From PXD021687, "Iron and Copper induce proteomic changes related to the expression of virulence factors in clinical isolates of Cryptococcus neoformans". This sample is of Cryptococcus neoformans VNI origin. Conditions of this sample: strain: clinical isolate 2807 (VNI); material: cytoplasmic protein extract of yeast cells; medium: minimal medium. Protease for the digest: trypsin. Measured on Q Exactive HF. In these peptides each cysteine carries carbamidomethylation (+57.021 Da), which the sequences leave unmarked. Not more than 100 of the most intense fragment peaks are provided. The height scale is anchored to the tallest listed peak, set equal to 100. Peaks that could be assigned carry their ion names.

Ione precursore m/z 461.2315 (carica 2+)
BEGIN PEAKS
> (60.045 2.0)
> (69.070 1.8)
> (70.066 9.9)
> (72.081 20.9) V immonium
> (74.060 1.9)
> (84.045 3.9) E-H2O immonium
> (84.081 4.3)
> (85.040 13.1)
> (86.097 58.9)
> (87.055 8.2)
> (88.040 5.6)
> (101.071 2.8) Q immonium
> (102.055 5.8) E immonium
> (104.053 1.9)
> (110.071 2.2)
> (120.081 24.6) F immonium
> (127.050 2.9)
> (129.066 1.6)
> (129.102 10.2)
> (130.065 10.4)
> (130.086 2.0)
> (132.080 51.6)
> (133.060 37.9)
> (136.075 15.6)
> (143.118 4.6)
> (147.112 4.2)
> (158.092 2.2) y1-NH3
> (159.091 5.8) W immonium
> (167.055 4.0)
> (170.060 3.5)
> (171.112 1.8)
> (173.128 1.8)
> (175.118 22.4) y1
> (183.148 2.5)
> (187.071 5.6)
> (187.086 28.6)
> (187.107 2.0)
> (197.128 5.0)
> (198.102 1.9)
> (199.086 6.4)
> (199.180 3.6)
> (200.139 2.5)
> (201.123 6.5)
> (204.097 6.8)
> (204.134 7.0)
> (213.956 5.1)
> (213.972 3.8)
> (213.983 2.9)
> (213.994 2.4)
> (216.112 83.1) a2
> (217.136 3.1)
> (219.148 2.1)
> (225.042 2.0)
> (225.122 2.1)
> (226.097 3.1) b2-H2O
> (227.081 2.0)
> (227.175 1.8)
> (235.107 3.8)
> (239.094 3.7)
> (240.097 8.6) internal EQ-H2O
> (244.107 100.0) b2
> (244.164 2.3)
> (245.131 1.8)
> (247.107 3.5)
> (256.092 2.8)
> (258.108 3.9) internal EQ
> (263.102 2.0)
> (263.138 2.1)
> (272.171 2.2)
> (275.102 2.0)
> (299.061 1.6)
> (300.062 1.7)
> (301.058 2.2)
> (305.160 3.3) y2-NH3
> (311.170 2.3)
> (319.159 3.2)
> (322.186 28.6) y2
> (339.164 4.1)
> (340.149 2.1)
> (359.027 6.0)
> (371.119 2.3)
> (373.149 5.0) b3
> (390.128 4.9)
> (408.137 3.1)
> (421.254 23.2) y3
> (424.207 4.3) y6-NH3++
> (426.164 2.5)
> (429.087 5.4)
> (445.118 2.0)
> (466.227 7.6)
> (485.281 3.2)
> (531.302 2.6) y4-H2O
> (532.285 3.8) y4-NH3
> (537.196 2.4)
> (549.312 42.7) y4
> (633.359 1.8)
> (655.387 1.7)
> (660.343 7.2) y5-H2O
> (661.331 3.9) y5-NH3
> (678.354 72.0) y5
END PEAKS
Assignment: GWEQVFR (99%)
Modifications: none
Elemental formula: C43H60N12O11
Monoisotopic mass: 920.4505 Da
Precursor error: -2.2 ppm
Bond coverage: 5 of 6
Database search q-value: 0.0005
Protein: Endoribonuclease L-PSP (CNAG_06589, J9VTD0)
Residues: 73-79
Neutral mass: 920.448 Da
Order taken from the database: G1-W2